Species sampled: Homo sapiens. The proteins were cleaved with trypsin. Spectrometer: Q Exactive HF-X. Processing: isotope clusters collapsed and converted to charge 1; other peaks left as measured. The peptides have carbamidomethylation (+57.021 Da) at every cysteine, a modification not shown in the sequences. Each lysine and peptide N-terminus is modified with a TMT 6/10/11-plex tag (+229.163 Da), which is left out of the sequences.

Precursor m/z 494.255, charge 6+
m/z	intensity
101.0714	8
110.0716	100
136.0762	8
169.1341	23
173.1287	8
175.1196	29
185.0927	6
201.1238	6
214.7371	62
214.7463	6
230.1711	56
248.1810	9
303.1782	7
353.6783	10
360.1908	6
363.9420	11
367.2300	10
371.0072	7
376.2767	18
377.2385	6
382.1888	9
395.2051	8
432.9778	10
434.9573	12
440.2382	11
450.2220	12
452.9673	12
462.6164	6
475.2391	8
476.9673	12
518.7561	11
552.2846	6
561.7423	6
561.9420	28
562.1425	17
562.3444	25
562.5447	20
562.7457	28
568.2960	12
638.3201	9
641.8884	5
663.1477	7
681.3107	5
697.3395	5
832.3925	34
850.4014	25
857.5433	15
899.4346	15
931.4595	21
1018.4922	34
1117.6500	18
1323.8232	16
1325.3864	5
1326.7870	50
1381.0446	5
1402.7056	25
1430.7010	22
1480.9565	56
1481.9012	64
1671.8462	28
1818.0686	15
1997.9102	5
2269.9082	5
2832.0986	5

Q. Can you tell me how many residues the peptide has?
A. A total of 26 residues.

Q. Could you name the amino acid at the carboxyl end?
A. It is arginine (R).

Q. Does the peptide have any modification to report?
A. Modifications to report: none.

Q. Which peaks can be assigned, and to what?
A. 175.1196: y1 | 303.1782: y3 | 440.2382: y4 | 568.2960: y5 | 697.3395: y6 | 899.4346: y8 | 450.2220: y8²⁺ | 367.2300: b1 | 353.6783: b4²⁺ | 382.1888: b5²⁺ | 850.4014: b6 | 475.2391: b7²⁺ | 518.7561: b8²⁺ | 1430.7010: b12 | 1671.8462: b14 | 832.3925: b6-H2O | 931.4595: b7-H2O | 1018.4922: b8-H2O | 638.3201: b11-H2O²⁺ | 1402.7056: a12 | 395.2051: internal-LSGH | 101.0714: imm. Q | 110.0716: imm. H | 230.1711: cleaved tag

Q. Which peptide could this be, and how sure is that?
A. HHSDGSVSLSGHLQPPPVTTEQHGAR - 0.99

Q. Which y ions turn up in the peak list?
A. y1, y3, y4, y5, y6 and y8.

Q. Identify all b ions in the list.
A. b1, b4, b5, b6, b7, b8, b12 and b14.

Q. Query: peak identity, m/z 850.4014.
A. The m/z 850.4014 peak is b6, meaning the first 6 residues (HHSDGS), charge 1+.